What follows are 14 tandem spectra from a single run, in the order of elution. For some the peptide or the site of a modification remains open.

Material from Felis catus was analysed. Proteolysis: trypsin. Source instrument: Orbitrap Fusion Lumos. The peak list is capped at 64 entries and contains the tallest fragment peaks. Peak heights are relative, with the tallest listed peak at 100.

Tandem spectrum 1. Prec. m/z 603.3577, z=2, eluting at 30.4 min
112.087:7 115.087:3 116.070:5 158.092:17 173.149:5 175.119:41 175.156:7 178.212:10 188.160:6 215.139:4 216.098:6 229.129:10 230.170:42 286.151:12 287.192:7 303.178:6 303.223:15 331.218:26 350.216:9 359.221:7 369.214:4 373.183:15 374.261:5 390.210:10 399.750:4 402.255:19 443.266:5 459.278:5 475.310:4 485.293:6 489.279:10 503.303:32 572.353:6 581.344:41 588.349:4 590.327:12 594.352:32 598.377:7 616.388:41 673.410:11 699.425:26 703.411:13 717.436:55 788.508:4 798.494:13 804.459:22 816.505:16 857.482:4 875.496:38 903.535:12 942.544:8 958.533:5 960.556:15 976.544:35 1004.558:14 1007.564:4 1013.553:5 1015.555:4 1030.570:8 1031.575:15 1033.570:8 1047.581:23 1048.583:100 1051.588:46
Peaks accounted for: 175.12 is y1 +R | 303.18 is y3 +GA | 390.21 is y4 +S | 590.33 is y6 +SI | 804.46 is y8 +TL | 875.50 is y9 +A | 331.22 is b1 +[TMT6plex]-T | 402.26 is b2 +A | 503.30 is b3 +T | 616.39 is b4 +L | 816.51 is b6 +SI | 903.54 is b7 +S | 960.56 is b8 +G | 158.09 is y1-17 | 229.13 is y2-17 | 286.15 is y3-17 | 373.18 is y4-17 | 857.48 is y9-18 | 485.29 is b3-18 | 598.38 is b4-18 | 798.49 is b6-18 | 942.54 is b8-18 | 303.22 is a1 | 374.26 is a2 | 475.31 is a3 | 788.51 is a6 | 594.35 is prec-18^2 | 215.14 is TL internal | 216.10 is SGA internal | 112.09 is immonium R-17 | 230.17 is cleaved tag
Top candidate: [TMT6plex]-TATLSISGAR (95%)

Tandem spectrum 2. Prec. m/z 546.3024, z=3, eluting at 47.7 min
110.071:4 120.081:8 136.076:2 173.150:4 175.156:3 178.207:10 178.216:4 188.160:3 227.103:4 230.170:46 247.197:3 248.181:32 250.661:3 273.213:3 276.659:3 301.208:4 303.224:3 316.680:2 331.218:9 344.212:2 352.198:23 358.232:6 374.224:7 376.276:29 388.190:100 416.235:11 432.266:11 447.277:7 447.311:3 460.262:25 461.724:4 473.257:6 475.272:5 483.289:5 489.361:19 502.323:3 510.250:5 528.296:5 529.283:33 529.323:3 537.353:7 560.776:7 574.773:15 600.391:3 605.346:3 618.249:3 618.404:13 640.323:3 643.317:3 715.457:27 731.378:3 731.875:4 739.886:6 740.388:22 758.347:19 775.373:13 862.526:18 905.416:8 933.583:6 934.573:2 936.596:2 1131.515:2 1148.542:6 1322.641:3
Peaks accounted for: 376.28 is y1 +K[TMT6plex] | 489.36 is y2 +I | 618.40 is y3 +Q[Deamidated] | 715.46 is y4 +P | 358.23 is y4^2 | 862.53 is y5 +F | 344.21 is b1 +[TMT6plex]-N | 250.66 is b2^2 +R | 775.37 is b4 +C[Carbamidomethyl]D | 388.19 is b4^2 | 461.72 is b5^2 +F | 510.25 is b6^2 +P | 1148.54 is b7 +Q[Deamidated] | 574.77 is b7^2 | 600.39 is y3-18 | 483.29 is b2-17 | 643.32 is b3-17 | 758.35 is b4-17 | 905.42 is b5-17 | 1131.52 is b7-17 | 227.10 is PQ[Deamidated] internal | 120.08 is immonium F | 230.17 is cleaved tag
Top candidate: [TMT6plex]-NRC[Carbamidomethyl]DFPQ[Deamidated]IK[TMT6plex] (99%)

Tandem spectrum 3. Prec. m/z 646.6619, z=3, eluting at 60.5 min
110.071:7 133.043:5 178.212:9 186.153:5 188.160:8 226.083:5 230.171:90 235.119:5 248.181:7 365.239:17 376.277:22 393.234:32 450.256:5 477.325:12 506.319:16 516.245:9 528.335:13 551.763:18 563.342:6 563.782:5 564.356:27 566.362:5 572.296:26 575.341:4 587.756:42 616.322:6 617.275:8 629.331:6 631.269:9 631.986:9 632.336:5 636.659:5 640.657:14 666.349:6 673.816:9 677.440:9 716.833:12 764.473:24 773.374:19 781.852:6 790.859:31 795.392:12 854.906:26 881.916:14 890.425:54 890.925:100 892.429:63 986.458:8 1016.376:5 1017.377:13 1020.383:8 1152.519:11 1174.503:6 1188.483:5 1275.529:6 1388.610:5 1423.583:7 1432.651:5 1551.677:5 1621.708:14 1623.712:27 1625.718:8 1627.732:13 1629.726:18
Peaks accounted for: 376.28 is y1 +K[TMT6plex] | 477.33 is y2 +T | 564.36 is y3 +S | 677.44 is y4 +I | 764.47 is y5 +S | 572.30 is y8^2 +NQD[Cation:Na] | 1432.65 is y10 +C[Carbamidomethyl]E | 716.83 is y10^2 | 773.37 is y11^2 +I | 393.23 is b1 +[TMT6plex]-Y | 506.32 is b2 +I | 666.35 is b3 +C[Carbamidomethyl] | 795.39 is b4 +E | 1174.50 is b7 +NQD[Cation:Na] | 563.78 is y8-17^2 | 365.24 is a1 | 640.66 is prec-18^3 | 133.04 is immonium C(cam) | 230.17 is cleaved tag
Top candidate: [TMT6plex]-YIC[Carbamidomethyl]ENQDSISTK[TMT6plex] + a sodium ion in place of a proton (+21.982 Da) (site open) (90%)

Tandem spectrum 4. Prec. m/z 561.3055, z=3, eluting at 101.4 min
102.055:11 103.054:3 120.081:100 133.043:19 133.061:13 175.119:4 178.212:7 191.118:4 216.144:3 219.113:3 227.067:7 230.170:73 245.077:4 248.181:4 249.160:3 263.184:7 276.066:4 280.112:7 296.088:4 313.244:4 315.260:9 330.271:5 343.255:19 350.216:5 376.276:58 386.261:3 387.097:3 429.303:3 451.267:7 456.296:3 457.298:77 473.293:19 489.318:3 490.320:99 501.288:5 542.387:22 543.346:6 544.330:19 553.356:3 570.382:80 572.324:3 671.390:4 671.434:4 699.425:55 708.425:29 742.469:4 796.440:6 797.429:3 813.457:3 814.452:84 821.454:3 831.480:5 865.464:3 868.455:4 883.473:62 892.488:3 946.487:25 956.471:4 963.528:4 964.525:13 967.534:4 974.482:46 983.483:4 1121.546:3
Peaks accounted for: 376.28 is y1 +K[TMT6plex] | 490.32 is y2 +N | 708.43 is y4 +FA | 868.46 is y5 +C[Carbamidomethyl] | 983.48 is y6 +N[Deamidated] | 343.26 is b1 +[TMT6plex]-I | 457.30 is b2 +N | 570.38 is b3 +I | 699.43 is b4 +E | 814.45 is b5 +N[Deamidated] | 974.48 is b6 +C[Carbamidomethyl] | 1121.55 is b7 +F | 473.29 is y2-17 | 543.35 is y3-18 | 544.33 is y3-17 | 553.36 is b3-17 | 796.44 is b5-18 | 797.43 is b5-17 | 956.47 is b6-18 | 315.26 is a1 | 429.30 is a2 | 542.39 is a3 | 671.43 is a4 | 946.49 is a6 | 191.12 is FA-28 internal | 219.11 is FA internal | 227.07 is EN[Deamidated]-18 internal | 245.08 is EN[Deamidated] internal | 276.07 is N[Deamidated]C[Carbamidomethyl] internal | 102.06 is immonium E | 120.08 is immonium F | 133.04 is immonium C(cam) | 230.17 is cleaved tag
Top candidate: [TMT6plex]-INIEN[Deamidated]C[Carbamidomethyl]FANK[TMT6plex] (99%)

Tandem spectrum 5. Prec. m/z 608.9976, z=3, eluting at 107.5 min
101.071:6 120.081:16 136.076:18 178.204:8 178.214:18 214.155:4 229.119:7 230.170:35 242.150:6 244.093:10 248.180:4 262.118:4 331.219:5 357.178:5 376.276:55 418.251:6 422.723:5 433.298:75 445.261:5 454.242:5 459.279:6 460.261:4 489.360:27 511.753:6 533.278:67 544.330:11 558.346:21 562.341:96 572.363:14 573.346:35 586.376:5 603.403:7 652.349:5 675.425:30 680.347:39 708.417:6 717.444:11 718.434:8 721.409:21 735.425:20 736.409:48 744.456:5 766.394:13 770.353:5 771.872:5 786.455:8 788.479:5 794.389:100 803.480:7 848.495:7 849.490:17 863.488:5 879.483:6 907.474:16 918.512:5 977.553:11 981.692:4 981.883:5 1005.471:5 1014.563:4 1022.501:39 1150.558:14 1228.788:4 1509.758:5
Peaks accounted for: 376.28 is y1 +K[TMT6plex] | 433.30 is y2 +G | 562.34 is y3 +Q[Deamidated] | 675.43 is y4 +L | 803.48 is y5 +Q | 918.51 is y6 +D | 331.22 is b1 +[TMT6plex]-T | 418.25 is b2 +S | 533.28 is b3 +D | 680.35 is b4 +F | 794.39 is b5 +N | 907.47 is b6 +L | 1022.50 is b7 +D | 1150.56 is b8 +Q | 544.33 is y3-18 | 786.46 is y5-17 | 1014.56 is y7-17 | 1005.47 is b7-17 | 652.35 is a4 | 766.39 is a5 | 879.48 is a6 | 214.16 is QL-28 internal | 229.12 is LD internal | 242.15 is QL internal | 244.09 is DQ internal | 262.12 is FN internal | 357.18 is LDQ internal | 101.07 is immonium Q | 120.08 is immonium F | 230.17 is cleaved tag
Top candidate: [TMT6plex]-TSDFNLDQLQ[Deamidated]GK[TMT6plex] (99%)

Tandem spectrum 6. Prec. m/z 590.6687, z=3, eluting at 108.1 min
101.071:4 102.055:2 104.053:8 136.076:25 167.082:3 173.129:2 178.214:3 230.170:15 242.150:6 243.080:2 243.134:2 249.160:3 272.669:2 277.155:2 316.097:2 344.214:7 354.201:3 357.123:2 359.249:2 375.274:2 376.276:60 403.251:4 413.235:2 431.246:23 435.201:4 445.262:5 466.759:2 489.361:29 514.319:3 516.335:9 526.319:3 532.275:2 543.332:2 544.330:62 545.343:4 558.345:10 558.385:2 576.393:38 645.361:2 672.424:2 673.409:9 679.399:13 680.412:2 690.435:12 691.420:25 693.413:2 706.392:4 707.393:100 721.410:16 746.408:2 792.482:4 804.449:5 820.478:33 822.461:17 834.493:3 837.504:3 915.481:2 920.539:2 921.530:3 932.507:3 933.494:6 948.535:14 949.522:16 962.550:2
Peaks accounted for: 376.28 is y1 +K[TMT6plex] | 489.36 is y2 +L | 576.39 is y3 +S | 691.42 is y4 +N[Deamidated] | 822.46 is y5 +M | 344.21 is b1 +[TMT6plex]-N | 445.26 is b2 +T | 544.33 is b3 +V | 707.39 is b4 +Y | 820.48 is b5 +L | 948.54 is b6 +Q | 359.25 is y1-17 | 558.39 is y3-18 | 673.41 is y4-18 | 804.45 is y5-18 | 932.51 is y6-18 | 933.49 is y6-17 | 466.76 is y6-18^2 | 526.32 is b3-18 | 516.34 is a3 | 679.40 is a4 | 792.48 is a5 | 920.54 is a6 | 242.15 is LQ internal | 249.16 is YL-28 internal | 277.16 is YL internal | 101.07 is immonium Q | 104.05 is immonium M | 136.08 is immonium Y | 230.17 is cleaved tag
Top candidate: [TMT6plex]-NTVYLQMN[Deamidated]SLK[TMT6plex] (98%)

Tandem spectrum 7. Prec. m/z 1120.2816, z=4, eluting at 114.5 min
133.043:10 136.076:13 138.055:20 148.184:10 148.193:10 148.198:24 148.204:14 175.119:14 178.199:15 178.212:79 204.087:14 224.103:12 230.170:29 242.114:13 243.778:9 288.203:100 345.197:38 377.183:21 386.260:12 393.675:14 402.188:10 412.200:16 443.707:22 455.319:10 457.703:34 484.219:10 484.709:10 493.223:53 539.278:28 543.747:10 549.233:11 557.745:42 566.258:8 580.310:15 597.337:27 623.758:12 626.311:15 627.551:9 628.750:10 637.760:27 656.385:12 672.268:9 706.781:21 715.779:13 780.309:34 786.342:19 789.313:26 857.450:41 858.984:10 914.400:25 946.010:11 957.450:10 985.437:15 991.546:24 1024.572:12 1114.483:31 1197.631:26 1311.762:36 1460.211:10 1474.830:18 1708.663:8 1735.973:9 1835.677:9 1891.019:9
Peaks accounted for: 175.12 is y1 +R | 288.20 is y2 +L | 597.34 is y5 +PPD | 857.45 is y7 +PY | 1311.76 is y9 +PK[TMT6plex] | 656.39 is y9^2 | 1474.83 is y10 +Y | 858.98 is y12^2 +LE | 1891.02 is y14 +SS | 946.01 is y14^2 | 1197.63 is y19^2 | 345.20 is b1 +[TMT6plex]-N[Deamidated] | 539.28 is b3 +GH | 626.31 is b4 +S | 786.34 is b5 +C[Carbamidomethyl] | 393.68 is b5^2 | 914.40 is b6 +Q | 457.70 is b6^2 | 985.44 is b7 +A | 493.22 is b7^2 | 1114.48 is b8 +E | 557.75 is b8^2 | 637.76 is b9^2 +C[Carbamidomethyl] | 789.31 is b12^2 +SSE | 580.31 is y5-17 | 484.22 is b7-18^2 | 484.71 is b7-17^2 | 549.23 is b8-17^2 | 628.75 is b9-18^2 | 672.27 is b10-18^2 | 715.78 is b11-18^2 | 780.31 is b12-18^2 | 224.10 is PSG-18 internal | 242.11 is PSG internal | 455.32 is PK[TMT6plex] internal | 133.04 is immonium C(cam) | 136.08 is immonium Y | 230.17 is cleaved tag
Top candidate: [TMT6plex]-N[Deamidated]GHSC[Carbamidomethyl]QAEC[Carbamidomethyl]SSELYTEPSGYVSSLEYPK[TMT6plex]PYPPDLR isolated at M+1 (90%)

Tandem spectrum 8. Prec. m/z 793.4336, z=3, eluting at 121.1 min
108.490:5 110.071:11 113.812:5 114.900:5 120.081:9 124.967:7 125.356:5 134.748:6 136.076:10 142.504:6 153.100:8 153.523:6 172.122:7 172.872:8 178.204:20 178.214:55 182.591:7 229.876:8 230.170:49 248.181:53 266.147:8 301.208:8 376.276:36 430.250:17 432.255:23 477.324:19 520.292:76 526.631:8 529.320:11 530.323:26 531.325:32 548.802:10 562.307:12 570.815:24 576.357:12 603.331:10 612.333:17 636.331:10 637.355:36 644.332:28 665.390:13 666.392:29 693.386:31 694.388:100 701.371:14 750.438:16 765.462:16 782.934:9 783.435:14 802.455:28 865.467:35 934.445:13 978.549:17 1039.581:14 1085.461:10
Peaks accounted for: 376.28 is y1 +K[TMT6plex] | 477.32 is y2 +T | 637.36 is y3 +C[Carbamidomethyl] | 750.44 is y4 +I | 865.47 is y5 +D | 978.55 is y6 +L | 1039.58 is b7 | 520.29 is b7^2 | 570.82 is b8^2 +T | 644.33 is b9^2 +M[Oxidation] | 562.31 is b8-17^2 | 230.17 is cleaved tag
Top candidate: [TMT6plex]-RPQEALN[Deamidated]TM[Oxidation]ILDIC[Carbamidomethyl]TK[TMT6plex] (80%); or [TMT6plex]-RPQ[Deamidated]EALNTM[Oxidation]ILDIC[Carbamidomethyl]TK[TMT6plex] (15%)

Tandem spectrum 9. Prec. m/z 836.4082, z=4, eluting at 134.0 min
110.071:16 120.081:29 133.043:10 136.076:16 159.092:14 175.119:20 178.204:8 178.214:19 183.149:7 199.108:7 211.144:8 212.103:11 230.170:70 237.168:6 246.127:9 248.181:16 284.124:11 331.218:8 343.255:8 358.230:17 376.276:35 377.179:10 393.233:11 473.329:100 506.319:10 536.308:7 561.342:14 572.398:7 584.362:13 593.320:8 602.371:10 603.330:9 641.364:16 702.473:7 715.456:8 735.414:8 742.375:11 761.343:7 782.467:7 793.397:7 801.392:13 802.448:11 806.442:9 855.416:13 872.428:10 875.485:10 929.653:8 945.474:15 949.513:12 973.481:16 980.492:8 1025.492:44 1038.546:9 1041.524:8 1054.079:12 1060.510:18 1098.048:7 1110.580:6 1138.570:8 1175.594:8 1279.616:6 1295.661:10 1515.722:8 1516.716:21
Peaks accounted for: 376.28 is y1 +K[TMT6plex] | 473.33 is y2 +P | 237.17 is y2^2 | 602.37 is y3 +E | 715.46 is y4 +L | 875.49 is y5 +C[Carbamidomethyl] | 1038.55 is y6 +Y | 1295.66 is y8 +WA | 358.23 is b1 +[TMT6plex]-Q | 641.36 is b3 +PW | 801.39 is b4 +C[Carbamidomethyl] | 872.43 is b5 +A | 973.48 is b6 +T | 1060.51 is b7 +S | 584.36 is y3-18 | 212.10 is PN internal | 120.08 is immonium F | 133.04 is immonium C(cam) | 136.08 is immonium Y | 159.09 is immonium W | 230.17 is cleaved tag
Top candidate: [TMT6plex]-QPWC[Carbamidomethyl]ATSPNFEQDQQWAYC[Carbamidomethyl]LEPK[TMT6plex] isolated at M+1 (85%)

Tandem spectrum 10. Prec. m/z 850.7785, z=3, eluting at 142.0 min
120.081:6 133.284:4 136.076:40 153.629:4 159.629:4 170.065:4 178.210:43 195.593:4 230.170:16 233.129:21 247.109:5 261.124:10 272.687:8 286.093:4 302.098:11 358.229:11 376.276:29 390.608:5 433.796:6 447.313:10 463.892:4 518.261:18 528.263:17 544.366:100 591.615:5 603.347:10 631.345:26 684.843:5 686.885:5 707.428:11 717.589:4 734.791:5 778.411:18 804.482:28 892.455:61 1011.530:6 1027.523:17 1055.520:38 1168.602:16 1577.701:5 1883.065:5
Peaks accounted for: 376.28 is y1 +K[TMT6plex] | 447.31 is y2 +A | 544.37 is y3 +P | 272.69 is y3^2 | 707.43 is y4 +Y | 804.48 is y5 +P | 358.23 is b1 +[TMT6plex]-Q | 518.26 is b2 +C[Carbamidomethyl] | 631.35 is b3 +I | 778.41 is b4 +F | 892.46 is b5 +N | 1055.52 is b6 +Y | 1168.60 is b7 +L | 603.35 is a3 | 1027.52 is a6 | 233.13 is YP-28 internal | 261.12 is YP internal | 302.10 is N[Deamidated]GE internal | 120.08 is immonium F | 136.08 is immonium Y | 230.17 is cleaved tag
Top candidate: [TMT6plex]-QC[Carbamidomethyl]IFNYLIN[Deamidated]GEYPYPAK[TMT6plex] isolated at M+1 (90%)

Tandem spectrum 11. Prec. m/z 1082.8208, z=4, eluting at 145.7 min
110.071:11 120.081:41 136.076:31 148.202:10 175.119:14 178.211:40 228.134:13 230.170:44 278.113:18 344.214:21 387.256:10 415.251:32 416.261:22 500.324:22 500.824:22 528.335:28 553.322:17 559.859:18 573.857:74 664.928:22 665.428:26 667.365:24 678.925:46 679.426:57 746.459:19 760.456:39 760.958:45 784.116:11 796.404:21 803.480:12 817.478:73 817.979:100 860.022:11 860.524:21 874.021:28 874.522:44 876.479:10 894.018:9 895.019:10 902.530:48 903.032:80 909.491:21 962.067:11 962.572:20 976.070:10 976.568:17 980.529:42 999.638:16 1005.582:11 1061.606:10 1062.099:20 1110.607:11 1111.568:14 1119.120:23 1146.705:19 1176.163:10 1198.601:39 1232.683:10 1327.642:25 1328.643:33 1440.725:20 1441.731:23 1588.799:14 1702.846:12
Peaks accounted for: 175.12 is y1 +R | 416.26 is y4 +GLA | 553.32 is y5 +H | 667.37 is y6 +N | 796.40 is y7 +E | 909.49 is y8 +L | 980.53 is y9 +A | 1111.57 is y10 +M | 1198.60 is y11 +S | 1327.64 is y12 +E | 1440.73 is y13 +L | 344.21 is b1 +[TMT6plex]-N | 415.25 is b2 +A | 528.34 is b3 +I | 999.64 is b6 +GGK[TMT6plex] | 500.32 is b6^2 | 1146.71 is b7 +F | 573.86 is b7^2 | 678.93 is b9^2 +PL | 760.46 is b10^2 +Y | 817.48 is b11^2 +N | 874.02 is b12^2 +L | 902.53 is b13^2 +G | 976.07 is b14^2 +F | 1061.61 is b16^2 +GN | 894.02 is b13-17^2 | 387.26 is a2 | 228.13 is NL internal | 278.11 is YN internal | 110.07 is immonium H | 120.08 is immonium F | 136.08 is immonium Y | 230.17 is cleaved tag | 500.82 is b6^2 M+1 | 679.43 is b9^2 M+1 | 760.96 is b10^2 M+1 | 817.98 is b11^2 M+1 | 874.52 is b12^2 M+1 | 903.03 is b13^2 M+1 | 976.57 is b14^2 M+1 | 1062.10 is b16^2 M+1 | 1328.64 is y12 M+1 | 1441.73 is y13 M+1
Top candidate: [TMT6plex]-NAIGGK[TMT6plex]FPLYNLGFGNNLNYNFLESMALENHGLAR isolated at M+1 (85%); or [TMT6plex]-NAIGGK[TMT6plex]FPLYNLGFGN[Deamidated]NLNYNFLESMALENHGLAR (5%)

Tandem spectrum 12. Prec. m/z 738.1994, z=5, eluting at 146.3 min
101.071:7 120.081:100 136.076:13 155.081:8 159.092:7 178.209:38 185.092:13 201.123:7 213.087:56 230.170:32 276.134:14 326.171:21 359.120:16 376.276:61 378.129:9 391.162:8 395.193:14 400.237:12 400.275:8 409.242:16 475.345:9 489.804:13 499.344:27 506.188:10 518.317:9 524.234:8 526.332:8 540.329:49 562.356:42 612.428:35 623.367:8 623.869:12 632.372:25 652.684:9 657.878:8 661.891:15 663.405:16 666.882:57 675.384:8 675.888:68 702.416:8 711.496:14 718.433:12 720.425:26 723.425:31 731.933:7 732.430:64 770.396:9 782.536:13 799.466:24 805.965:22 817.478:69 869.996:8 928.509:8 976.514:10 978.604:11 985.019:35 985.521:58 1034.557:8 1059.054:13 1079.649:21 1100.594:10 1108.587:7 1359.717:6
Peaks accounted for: 376.28 is y1 +K[TMT6plex] | 562.36 is y2 +W | 663.41 is y3 +T | 720.43 is y4 +G | 817.48 is y5 +P | 409.24 is y5^2 | 978.60 is b4 | 489.80 is b4^2 | 1079.65 is b5 +T | 540.33 is b5^2 | 632.37 is b7^2 +PS | 675.89 is b8^2 +S | 732.43 is b9^2 +L | 805.97 is b10^2 +F | 870.00 is b11^2 +Q | 985.02 is b13^2 +DD | 702.42 is y4-18 | 799.47 is y5-18 | 400.24 is y5-18^2 | 928.51 is y6-18 | 623.37 is b7-18^2 | 666.88 is b8-18^2 | 723.43 is b9-18^2 | 976.51 is b13-17^2 | 155.08 is PG internal | 185.09 is PS internal | 201.12 is SL internal | 213.09 is PD internal | 276.13 is FQ internal | 326.17 is IPD internal | 359.12 is QDD internal | 378.13 is DDF internal | 391.16 is FQD internal | 506.19 is FQDD internal | 101.07 is immonium Q | 120.08 is immonium F | 136.08 is immonium Y | 159.09 is immonium W | 230.17 is cleaved tag | 623.87 is b7-18^2 M+1 | 985.52 is b13^2 M+1
Top candidate: [TMT6plex]-K[TMT6plex]EVYTPSSLFQDDFVIPDISEPGTWK[TMT6plex] isolated at M+1 (98%)

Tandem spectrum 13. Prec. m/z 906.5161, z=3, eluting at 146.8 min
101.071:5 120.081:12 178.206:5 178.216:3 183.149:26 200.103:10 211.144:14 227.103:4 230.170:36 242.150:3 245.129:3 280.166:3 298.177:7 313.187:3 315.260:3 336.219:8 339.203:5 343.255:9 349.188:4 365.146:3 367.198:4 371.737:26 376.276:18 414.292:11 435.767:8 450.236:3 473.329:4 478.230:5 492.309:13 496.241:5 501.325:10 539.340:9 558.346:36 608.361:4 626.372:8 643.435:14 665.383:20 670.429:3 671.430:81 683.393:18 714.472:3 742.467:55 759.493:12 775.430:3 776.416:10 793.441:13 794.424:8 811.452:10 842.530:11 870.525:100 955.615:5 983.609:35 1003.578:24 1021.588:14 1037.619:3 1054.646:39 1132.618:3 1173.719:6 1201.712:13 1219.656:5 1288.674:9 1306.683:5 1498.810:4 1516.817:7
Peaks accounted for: nothing assigned
Top candidate: not identified

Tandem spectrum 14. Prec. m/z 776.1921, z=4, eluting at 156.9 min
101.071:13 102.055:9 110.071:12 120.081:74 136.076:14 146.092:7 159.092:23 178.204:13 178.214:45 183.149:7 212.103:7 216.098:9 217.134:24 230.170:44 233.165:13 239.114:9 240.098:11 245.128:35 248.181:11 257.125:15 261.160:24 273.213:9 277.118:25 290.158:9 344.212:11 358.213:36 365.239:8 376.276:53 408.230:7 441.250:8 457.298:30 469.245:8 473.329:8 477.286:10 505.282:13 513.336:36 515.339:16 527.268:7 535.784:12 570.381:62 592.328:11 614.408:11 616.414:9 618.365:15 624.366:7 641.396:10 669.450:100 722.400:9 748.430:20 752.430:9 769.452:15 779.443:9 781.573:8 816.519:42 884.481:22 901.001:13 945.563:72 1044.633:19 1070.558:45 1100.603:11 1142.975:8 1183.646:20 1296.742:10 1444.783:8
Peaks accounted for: 376.28 is y1 +K[TMT6plex] | 513.34 is y2 +H | 641.40 is y3 +Q | 769.45 is y4 +Q | 884.48 is y5 +D | 1070.56 is y6 +W | 535.78 is y6^2 | 1183.65 is y7 +I | 592.33 is y7^2 | 1296.74 is y8 +L | 722.40 is y9^2 +F | 901.00 is y12^2 +PFL | 344.21 is b1 +[TMT6plex]-N | 457.30 is b2 +L | 570.38 is b3 +L | 669.45 is b4 +V | 816.52 is b5 +F | 945.56 is b6 +E | 1044.63 is b7 +V | 624.37 is y3-17 | 752.43 is y4-17 | 527.27 is y6-17^2 | 217.13 is PF-28 internal | 233.17 is FL-28 internal | 245.13 is PF internal | 257.13 is QQ internal | 261.16 is FL internal | 277.12 is FE internal | 358.21 is PFL internal | 408.23 is FLF internal | 505.28 is PFLF internal | 618.37 is PFLFL internal | 101.07 is immonium Q | 102.06 is immonium E | 110.07 is immonium H | 120.08 is immonium F | 159.09 is immonium W | 230.17 is cleaved tag
Top candidate: [TMT6plex]-NLLVFEVQQPFLFLIWDQQHK[TMT6plex] isolated at M+1 (99%)